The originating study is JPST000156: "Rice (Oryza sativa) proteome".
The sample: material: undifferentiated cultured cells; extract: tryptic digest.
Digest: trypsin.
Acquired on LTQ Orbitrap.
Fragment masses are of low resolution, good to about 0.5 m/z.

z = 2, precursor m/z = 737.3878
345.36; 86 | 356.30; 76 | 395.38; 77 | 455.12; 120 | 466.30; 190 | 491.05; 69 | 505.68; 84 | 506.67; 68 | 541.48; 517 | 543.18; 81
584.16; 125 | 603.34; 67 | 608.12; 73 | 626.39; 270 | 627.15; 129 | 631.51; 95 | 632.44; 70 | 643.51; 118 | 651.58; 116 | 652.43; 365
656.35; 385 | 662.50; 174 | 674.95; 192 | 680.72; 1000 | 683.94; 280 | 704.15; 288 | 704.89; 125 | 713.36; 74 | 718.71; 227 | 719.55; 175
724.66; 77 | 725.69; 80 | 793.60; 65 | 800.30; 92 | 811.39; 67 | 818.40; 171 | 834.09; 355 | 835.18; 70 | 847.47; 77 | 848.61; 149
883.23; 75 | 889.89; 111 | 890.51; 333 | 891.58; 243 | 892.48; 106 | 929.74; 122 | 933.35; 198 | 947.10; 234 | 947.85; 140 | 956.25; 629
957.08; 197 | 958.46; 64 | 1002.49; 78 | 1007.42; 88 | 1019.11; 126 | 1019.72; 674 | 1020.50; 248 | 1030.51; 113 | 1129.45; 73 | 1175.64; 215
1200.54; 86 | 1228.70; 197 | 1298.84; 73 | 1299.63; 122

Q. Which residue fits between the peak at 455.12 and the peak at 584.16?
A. The residue matching the gap of 129.04 is glutamate (E), residue mass 129.04.

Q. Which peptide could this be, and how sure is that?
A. AVQGVEFSDPVAVR
P(correct): 99%

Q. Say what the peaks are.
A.
ion	m/z
y_3	345.36
y_5	541.48
y_6	656.35
y_8	890.51
y_9	1019.72
y_11	1175.64
y_12++	652.43
b_4	356.30
b_5	455.12
b_6	584.16
b_8	818.40
b_9	933.35
b_10	1030.51
b_11	1129.45
b_12	1200.54
b_13	1299.63
b_7-H2O	713.36
b_8-H2O	800.30
y_8 13C	891.58

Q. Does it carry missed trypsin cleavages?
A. The peptide contains none.

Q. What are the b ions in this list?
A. b4, b5, b6, b8, b9, b10, b11, b12 and b13.